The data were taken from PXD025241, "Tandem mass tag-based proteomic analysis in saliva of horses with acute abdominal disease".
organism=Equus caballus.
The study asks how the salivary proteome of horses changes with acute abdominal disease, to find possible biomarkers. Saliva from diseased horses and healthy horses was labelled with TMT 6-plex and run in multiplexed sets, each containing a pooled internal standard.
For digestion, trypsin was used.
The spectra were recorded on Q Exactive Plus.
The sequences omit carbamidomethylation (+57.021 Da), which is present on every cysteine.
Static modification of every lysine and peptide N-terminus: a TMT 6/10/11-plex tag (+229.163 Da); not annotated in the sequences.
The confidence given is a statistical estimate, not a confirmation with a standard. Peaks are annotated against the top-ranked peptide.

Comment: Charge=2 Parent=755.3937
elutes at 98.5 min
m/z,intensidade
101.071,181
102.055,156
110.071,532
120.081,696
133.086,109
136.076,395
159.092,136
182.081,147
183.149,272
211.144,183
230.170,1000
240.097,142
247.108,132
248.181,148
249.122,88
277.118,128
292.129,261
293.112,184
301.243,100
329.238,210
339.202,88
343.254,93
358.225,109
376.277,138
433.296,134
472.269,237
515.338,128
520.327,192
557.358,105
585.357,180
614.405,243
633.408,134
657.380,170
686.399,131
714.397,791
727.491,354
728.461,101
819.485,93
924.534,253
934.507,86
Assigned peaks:
cleaved tag	230.170
b4	714.397
imm(F)	120.081
imm(Y)	136.076
y2-18	292.129
b6	924.534
b2	472.269
y2-17	293.112
imm(Q)	101.071
b3	585.357
imm(E)	102.055
y1	182.081
a4	686.399
b1	358.225
a3	557.358
Matches:
#1 QNLEPLFEQY - 99%
Modified residues: only the fixed ones
Calculated mass: 1508.7714 Da
Precursor error: +1.0 ppm
Bond coverage: 6 of 9
Termini: one end was not made by the enzyme